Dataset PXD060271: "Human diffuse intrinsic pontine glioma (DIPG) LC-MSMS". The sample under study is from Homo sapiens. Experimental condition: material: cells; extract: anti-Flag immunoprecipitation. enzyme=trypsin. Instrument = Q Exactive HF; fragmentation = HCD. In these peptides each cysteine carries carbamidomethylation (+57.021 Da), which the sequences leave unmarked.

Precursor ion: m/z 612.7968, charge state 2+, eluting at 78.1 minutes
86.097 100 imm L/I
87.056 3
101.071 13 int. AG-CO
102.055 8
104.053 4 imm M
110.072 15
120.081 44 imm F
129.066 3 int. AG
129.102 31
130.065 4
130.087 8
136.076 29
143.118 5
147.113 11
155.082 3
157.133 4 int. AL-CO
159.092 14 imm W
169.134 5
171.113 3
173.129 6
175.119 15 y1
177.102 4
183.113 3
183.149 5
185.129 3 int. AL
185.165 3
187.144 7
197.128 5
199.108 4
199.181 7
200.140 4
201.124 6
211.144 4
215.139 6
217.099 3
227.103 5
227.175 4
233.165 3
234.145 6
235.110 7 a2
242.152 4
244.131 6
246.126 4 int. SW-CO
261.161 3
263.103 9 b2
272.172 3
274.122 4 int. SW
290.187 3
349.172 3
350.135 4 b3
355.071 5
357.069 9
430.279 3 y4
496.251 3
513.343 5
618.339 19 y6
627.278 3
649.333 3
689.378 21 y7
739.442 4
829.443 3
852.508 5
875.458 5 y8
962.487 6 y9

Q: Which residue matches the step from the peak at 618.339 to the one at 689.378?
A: The difference is 71.039, which corresponds to alanine (A), residue mass 71.037.

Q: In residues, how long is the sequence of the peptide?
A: 11 amino acid residues.

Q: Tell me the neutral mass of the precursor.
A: The value is 1223.579 Da, the product of (m/z − 1.00728) and 2.

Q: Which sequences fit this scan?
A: FDSWAGMALAR 0.99